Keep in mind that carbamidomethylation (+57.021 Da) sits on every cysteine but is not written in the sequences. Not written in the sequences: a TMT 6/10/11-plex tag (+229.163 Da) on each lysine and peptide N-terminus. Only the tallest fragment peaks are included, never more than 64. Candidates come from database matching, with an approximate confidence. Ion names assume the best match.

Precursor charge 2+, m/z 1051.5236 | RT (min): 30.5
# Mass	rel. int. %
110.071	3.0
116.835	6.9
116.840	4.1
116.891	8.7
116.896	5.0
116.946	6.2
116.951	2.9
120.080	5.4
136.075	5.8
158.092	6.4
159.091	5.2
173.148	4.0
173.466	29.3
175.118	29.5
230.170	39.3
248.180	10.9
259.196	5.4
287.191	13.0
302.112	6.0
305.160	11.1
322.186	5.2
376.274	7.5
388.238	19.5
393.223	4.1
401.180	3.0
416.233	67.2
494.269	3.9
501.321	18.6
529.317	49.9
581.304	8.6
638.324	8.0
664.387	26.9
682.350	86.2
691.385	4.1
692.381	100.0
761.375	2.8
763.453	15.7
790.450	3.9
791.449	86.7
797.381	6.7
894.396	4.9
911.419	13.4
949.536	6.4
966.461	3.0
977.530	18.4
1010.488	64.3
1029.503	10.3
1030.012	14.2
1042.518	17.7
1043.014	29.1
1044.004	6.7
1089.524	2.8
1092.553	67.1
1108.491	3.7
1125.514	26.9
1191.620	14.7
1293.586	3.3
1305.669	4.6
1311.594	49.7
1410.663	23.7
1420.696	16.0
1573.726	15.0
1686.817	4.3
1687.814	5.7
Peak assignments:
- 175.118: y1 +R
- 322.186: y2 +F
- 393.223: y3 +A
- 494.269: y4 +T
- 581.304: y5 +S
- 682.350: y6 +T
- 797.381: y7 +D
- 911.419: y8 +N
- 1010.488: y9 +V
- 1125.514: y10 +D
- 1311.594: y11 +W
- 1410.663: y12 +V
- 1573.726: y13 +Y
- 1686.817: y14 +L
- 287.191: b1 +G
- 416.233: b2 +E
- 529.317: b3 +L
- 692.381: b4 +Y
- 791.449: b5 +V
- 977.530: b6 +W
- 1092.553: b7 +D
- 1191.620: b8 +V
- 1305.669: b9 +N
- 1420.696: b10 +D
- 158.092: y1-NH3
- 305.160: y2-NH3
- 894.396: y8-NH3
- 1108.491: y10-NH3
- 1293.586: y11-H2O
- 259.196: a1
- 388.238: a2
- 501.321: a3
- 664.387: a4
- 763.453: a5
- 949.536: a6
- 1042.518: parent-H2O++
- 1043.014: parent-NH3++
- 302.112: int WD
- 401.180: int VWD
- 120.080: F immonium
- 136.075: Y immonium
- 159.091: W immonium
- 230.170: whole tag
- 1687.814: y14 isotope
Ranked matches:
* GELYVWDVNDTSTAFR | 0.99
Modified residues: only the fixed ones; Precursor mass error: +0.3 ppm; Backbone bonds with an ion: 15 of 15; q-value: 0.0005; Protein's organism: Chaetomium thermophilum; Order taken from the database: none

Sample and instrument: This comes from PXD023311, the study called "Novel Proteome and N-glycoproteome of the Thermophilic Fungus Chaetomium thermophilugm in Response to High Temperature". Derived from Thermochaetoides thermophila. Conditions of this sample: strain: CGMCC 3.17990; material: mycelium; medium: CCM medium; time: 3 days growth; temperature: 30, 50 and 55 °C mixed in one TMT set; fraction: 16. The digestion used trypsin. These are HCD spectra acquired on Q Exactive Plus.